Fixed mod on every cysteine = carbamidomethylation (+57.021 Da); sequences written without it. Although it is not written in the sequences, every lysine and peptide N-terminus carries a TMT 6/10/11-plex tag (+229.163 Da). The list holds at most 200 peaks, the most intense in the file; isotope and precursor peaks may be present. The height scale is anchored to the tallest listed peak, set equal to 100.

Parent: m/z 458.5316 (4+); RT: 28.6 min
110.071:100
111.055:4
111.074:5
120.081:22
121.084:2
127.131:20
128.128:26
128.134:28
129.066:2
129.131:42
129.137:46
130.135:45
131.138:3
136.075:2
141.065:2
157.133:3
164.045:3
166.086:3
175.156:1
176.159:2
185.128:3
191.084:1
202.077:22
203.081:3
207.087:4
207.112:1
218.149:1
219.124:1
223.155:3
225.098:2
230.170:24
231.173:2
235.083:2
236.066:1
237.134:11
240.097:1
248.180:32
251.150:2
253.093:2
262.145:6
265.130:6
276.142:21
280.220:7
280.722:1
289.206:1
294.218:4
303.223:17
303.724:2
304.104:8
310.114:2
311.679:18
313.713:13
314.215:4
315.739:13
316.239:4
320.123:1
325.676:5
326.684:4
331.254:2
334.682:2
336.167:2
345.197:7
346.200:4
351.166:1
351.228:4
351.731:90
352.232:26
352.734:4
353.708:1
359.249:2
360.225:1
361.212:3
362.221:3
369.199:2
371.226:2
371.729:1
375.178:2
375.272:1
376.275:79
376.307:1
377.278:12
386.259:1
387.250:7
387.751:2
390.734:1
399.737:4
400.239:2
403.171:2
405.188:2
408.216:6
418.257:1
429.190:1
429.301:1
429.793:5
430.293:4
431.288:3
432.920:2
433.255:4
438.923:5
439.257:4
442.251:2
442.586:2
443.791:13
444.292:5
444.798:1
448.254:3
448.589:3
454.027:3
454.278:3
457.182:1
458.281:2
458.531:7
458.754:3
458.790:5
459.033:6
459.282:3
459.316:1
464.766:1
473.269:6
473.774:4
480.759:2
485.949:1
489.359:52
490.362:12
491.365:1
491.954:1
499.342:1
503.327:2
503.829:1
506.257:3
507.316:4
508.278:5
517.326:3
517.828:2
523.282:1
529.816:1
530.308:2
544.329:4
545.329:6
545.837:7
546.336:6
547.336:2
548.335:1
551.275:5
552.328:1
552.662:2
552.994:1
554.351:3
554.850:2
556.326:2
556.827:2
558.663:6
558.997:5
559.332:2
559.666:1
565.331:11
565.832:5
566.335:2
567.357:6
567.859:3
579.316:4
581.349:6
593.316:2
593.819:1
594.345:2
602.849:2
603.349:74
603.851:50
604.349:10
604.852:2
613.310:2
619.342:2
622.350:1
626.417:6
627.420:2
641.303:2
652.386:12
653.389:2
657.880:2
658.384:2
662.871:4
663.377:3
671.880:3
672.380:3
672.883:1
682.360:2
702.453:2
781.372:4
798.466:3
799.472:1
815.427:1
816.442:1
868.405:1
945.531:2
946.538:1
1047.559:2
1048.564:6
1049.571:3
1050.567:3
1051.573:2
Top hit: KN[+0.9840]ALFGDHLK (prob. 99%)
Modifications: deamidation on N2 | Mass error: +0.0 ppm | Explained intensity: 68% | Bonds covered: 9 of 9 | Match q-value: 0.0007 | Measured neutral mass: 1830.097 Da | Residues whose order the peaks leave open: none
Interpreted peaks: 376.275 (y1), 489.359 (y2), 626.417 (y3), 313.713 (y3²⁺), 371.226 (y4²⁺), 798.466 (y5), 399.737 (y5²⁺), 945.531 (y6), 473.269 (y6²⁺), 529.816 (y7²⁺), 565.331 (y8²⁺), 294.218 (b1²⁺), 702.453 (b2), 351.731 (b2²⁺), 387.250 (b3²⁺), 443.791 (b4²⁺), 517.326 (b5²⁺), 545.837 (b6²⁺), 603.349 (b7²⁺), 671.880 (b8²⁺), 448.254 (b8³⁺), 485.949 (b9³⁺), 359.249 (y1-NH3), 362.221 (y4-H2O²⁺), 390.734 (y5-H2O²⁺), 556.326 (y8-H2O²⁺), 594.345 (b7-H2O²⁺), 662.871 (b8-H2O²⁺), 454.027 (p-H2O⁴⁺), 454.278 (p-NH3⁴⁺), 458.531 (p⁴⁺), 157.133 (int(AL-CO)), 185.128 (int(AL)), 223.155 (int(HL-CO)), 225.098 (int(DH-CO)), 251.150 (int(HL)), 253.093 (int(DH)), 310.114 (int(GDH)), 320.123 (int(FGD)), 457.182 (int(FGDH)), 110.071 (imm. H), 120.081 (imm. F), 230.170 (tag ion), 127.131 (tag reporter), 128.128 (tag reporter), 128.134 (tag reporter), 129.131 (tag reporter), 129.137 (tag reporter), 130.135 (tag reporter), 131.138 (tag reporter), 111.074 (imm. H+i), 121.084 (imm. F+i), 231.173 (tag ion+i), 314.215 (y3²⁺+i), 352.232 (b2²⁺+i), 352.734 (b2²⁺+2i), 371.729 (y4²⁺+i), 377.278 (y1+i), 387.751 (b3²⁺+i), 400.239 (y5²⁺+i), 444.292 (b4²⁺+i), 448.589 (b8³⁺+i), 473.774 (y6²⁺+i), 490.362 (y2+i), 491.365 (y2+2i), 517.828 (b5²⁺+i), 546.336 (b6²⁺+i), 556.827 (y8-H2O²⁺+i), 565.832 (y8²⁺+i), 566.335 (y8²⁺+2i), 603.851 (b7²⁺+i), 604.349 (b7²⁺+2i), 604.852 (b7²⁺+3i), 627.420 (y3+i), 663.377 (b8-H2O²⁺+i), 672.380 (b8²⁺+i), 672.883 (b8²⁺+2i), 799.472 (y5+i), 946.538 (y6+i)

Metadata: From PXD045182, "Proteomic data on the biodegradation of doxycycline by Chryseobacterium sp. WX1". The specimen is from Chryseobacterium sp. P567. Conditions of this sample: strain: WX1; material: cells; time: 24 h; medium: doxycycline degradation medium. Protein digestion was performed with trypsin. These are HCD spectra acquired on Orbitrap Exploris 480.